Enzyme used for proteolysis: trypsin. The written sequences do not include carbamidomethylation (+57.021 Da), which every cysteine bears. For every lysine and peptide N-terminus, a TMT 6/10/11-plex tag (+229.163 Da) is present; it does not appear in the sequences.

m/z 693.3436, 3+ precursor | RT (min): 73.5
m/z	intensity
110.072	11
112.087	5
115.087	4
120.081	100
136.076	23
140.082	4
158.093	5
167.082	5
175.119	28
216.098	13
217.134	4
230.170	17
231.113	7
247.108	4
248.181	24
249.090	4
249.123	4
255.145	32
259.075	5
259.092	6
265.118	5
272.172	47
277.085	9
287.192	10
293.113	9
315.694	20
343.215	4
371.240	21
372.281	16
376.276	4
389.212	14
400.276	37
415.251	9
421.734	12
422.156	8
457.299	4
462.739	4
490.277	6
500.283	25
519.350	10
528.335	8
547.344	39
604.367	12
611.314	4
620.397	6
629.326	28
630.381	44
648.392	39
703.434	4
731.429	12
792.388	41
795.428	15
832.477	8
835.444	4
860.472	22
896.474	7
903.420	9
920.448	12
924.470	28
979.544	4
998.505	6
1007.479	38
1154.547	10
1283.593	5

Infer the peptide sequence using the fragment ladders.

With m/z 693.3436 and charge 3+, the precursor has a neutral mass of 2077.009 Da.

In the y series, reading runs from the C-terminus and begins at water plus a proton (19.018):
y1 175.119: +156.101 = R
y2 272.172: +97.053 = P
y3 371.240: +99.068 = V
y4 500.283: +129.043 = E
y5 629.326: +129.043 = E
y6 792.388: +163.062 = Y
y7 920.448: +128.060 = Q
y8 1007.479: +87.031 = S
y9 1154.547: +147.068 = F
y10 1283.593: +129.046 = E
Remaining mass between the last y ion and MH+: 794.42 = residues left unassigned

b series, N-terminal residue first, counted from a proton (1.007):
b1 287.192: +286.185 = G with the terminal +229.16
b2 400.276: +113.084 = L/I
b3 547.344: +147.068 = F
b4 648.392: +101.048 = T
b5 795.428: +147.036 = M(+15.99)
b6 924.470: +129.042 = E

Matched peptide: GIFTM[Oxidation]EFSQYEEVPR. Calculated mass: 2077.003 Da. The ladders do not distinguish L from I.

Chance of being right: 99%
Annotation: imm R-NH3 = 112.087 | imm F = 120.081 | imm Y = 136.076 | y1-NH3 = 158.093 | y1 = 175.119 | SQ internal = 216.098 | tag ion = 230.170 | FT-H2O internal = 231.113 | TM[Oxidation] internal = 249.090 | FT internal = 249.123 | y2-NH3 = 255.145 | M[Oxidation]E-H2O internal = 259.075 | EE internal = 259.092 | YE-CO internal = 265.118 | y2 = 272.172 | M[Oxidation]E internal = 277.085 | b1 = 287.192 | YE internal = 293.113 | y3 = 371.240 | a2 = 372.281 | b2 = 400.276 | YEE internal = 422.156 | y4 = 500.283 | a3 = 519.350 | b3 = 547.344 | y5-H2O = 611.314 | a4 = 620.397 | y5 = 629.326 | b4-H2O = 630.381 | b4 = 648.392 | b5-CH4SO = 731.429 | y6 = 792.388 | b5 = 795.428 | b6-CH4SO = 860.472 | a6 = 896.474 | y7-NH3 = 903.420 | y7 = 920.448 | b6 = 924.470 | y8 = 1007.479 | y9 = 1154.547 | y10 = 1283.593